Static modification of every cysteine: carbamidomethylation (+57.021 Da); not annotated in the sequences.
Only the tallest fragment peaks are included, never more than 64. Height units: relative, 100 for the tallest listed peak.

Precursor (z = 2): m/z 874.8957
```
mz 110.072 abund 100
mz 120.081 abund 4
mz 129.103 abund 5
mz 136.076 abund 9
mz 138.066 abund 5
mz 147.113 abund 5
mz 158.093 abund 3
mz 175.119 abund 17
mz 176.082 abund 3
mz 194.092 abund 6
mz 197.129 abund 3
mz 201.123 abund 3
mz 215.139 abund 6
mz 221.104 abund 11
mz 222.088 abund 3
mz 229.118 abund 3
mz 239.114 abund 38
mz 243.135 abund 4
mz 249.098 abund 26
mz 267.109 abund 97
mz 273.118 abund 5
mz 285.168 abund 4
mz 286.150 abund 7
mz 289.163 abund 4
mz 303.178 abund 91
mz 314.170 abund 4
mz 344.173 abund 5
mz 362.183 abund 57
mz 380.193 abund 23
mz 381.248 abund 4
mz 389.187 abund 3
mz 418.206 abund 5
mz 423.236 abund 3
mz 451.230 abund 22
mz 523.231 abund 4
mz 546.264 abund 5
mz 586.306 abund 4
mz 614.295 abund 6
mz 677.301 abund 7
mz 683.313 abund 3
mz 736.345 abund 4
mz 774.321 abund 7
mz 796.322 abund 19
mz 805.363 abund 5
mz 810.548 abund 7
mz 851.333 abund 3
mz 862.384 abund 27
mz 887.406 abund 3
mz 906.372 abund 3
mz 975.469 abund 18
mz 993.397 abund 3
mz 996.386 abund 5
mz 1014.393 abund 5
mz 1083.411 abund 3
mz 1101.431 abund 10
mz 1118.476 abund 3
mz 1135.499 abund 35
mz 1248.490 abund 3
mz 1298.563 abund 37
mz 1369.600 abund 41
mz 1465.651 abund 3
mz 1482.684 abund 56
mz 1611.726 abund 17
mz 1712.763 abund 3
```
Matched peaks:
ion	m/z
y(1)	175.119
y(2)	303.178
y(3)	418.206
y(4)	546.264
y(5)	677.301
y(6)	805.363
y(7)	862.384
y(8)	975.469
y(9)	1135.499
y(10)	1298.563
y(11)	1369.600
y(12)	1482.684
y(13)	1611.726
b(2)	267.109
b(3)	380.193
b(4)	451.230
b(5)	614.295
b(6)	774.321
b(7)	887.406
y(1)-NH3	158.093
y(2)-H2O	285.168
y(2)-NH3	286.150
y(9)-NH3	1118.476
y(12)-NH3	1465.651
b(2)-H2O	249.098
b(3)-H2O	362.183
a(2)	239.114
a(4)	423.236
EL-CO internal	215.139
EL internal	243.135
ELA internal	314.170
imm. H	110.072
imm. Y	136.076
Likeliest peptide: HELAYCLGQMQDQR
Confidence: 99%
Elemental formula: C72H113N23O24S2 | Theoretical neutral mass: 1747.7770 Da | Error: -0.1 ppm | Intensity explained: 84% | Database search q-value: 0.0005 | Precursor neutral mass: 1747.777 Da

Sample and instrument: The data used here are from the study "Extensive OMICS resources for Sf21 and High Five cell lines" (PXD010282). The study's record names Spodoptera frugiperda and Trichoplusia ni. Recorded for this sample: strain: Sf21; material: cells; extract: tryptic peptides, high pH reversed-phase prefractionated; method: MaxQuant Andromeda peak list, HCD FTMS. For digestion, trypsin was used. Fragment m/z values are singly charged equivalents where a charge could be assigned, and as recorded otherwise.